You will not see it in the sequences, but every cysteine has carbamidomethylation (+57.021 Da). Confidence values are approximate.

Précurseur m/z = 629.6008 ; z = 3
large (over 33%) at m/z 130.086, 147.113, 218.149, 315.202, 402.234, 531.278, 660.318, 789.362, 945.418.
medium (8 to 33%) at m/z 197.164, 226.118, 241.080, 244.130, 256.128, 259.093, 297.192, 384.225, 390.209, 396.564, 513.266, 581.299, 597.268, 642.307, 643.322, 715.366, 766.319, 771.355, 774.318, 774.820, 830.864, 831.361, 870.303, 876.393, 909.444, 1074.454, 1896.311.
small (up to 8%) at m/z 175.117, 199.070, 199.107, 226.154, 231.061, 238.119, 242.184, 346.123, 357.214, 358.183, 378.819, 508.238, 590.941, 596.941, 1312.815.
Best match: KLDKDDES[Phospho]SEEESPAK, 0.90 or KLDKDDESS[Phospho]EEESPAK, 0.10
The peaks do not settle the modification site.
Formula: C73H120N19O37P | Calculated mass: 1885.7830 Da | Error: -1.3 ppm | Explained intensity: 79% | Cleavages seen: 11 of 15 | Order not shown by the fragments: K1-L2, K4-D6, E7-S8
Identified fragments, assuming the first:
147.113  y(1)
218.149  y(2)
315.202  y(3)
402.234  y(4)
531.278  y(5)
660.318  y(6)
789.362  y(7)
876.393  y(8)
242.184  b(2)
357.214  b(3)
715.366  b(6)
358.183  b(6) 2+
130.086  y(1)-NH3
297.192  y(3)-H2O
384.225  y(4)-H2O
513.266  y(5)-H2O
642.307  y(6)-H2O
771.355  y(7)-H2O
945.418  y(9)-H3PO4
1074.454  y(10)-H3PO4
774.318  y(14)-H3PO4 2+
830.864  y(15)-H3PO4 2+
596.941  precursor-H3PO4 3+
231.061  internal DD
238.119  internal SPA-H2O
241.080  internal EE-H2O
244.130  internal DK
256.128  internal SPA
259.093  internal EE
346.123  internal SEE
774.820  y(14)-H3PO4 2+ isotope
831.361  y(15)-H3PO4 2+ isotope

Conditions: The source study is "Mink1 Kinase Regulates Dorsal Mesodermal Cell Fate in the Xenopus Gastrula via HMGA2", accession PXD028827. The origin of the sample is Xenopus tropicalis. Spectrometer: LTQ Orbitrap Elite.